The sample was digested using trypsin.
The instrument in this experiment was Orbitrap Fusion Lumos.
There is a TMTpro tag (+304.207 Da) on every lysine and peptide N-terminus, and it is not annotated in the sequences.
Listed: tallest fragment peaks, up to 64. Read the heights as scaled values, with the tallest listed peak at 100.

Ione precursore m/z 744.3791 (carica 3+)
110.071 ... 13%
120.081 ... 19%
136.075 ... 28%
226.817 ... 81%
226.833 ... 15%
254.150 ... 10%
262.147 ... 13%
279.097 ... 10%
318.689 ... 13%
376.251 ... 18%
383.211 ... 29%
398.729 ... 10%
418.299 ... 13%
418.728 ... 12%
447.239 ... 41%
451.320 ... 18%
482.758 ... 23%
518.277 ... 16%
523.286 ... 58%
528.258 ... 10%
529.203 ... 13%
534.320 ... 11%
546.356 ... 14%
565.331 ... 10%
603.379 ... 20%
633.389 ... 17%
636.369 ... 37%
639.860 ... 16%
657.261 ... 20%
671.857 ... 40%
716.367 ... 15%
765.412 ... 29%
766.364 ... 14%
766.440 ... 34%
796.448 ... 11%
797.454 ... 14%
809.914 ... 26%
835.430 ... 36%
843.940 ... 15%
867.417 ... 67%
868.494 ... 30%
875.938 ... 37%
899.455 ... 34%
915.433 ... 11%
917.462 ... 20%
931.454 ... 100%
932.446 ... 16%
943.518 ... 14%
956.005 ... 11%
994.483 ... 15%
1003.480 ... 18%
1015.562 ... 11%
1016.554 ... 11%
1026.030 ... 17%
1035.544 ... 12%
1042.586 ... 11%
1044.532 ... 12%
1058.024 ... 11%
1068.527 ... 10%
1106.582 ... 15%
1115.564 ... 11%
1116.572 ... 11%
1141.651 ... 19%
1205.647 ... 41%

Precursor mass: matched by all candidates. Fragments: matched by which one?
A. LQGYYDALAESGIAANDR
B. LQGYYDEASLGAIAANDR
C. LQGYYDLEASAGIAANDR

Answer: A
Tally of matched b and y ions: 10 for A, 5 for B and 6 for C.

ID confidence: confident
Ion assignments: 716.367: y(7)+; 932.446: y(9)+; 1003.480: y(10)+; 1116.572: y(11)+; 418.299: b(1)+; 546.356: b(2)+; 603.379: b(3)+; 766.440: b(4)+; 1044.532: b(6)+; 1115.564: b(7)+; 528.258: y(5)-H2O+; 136.075: immonium Y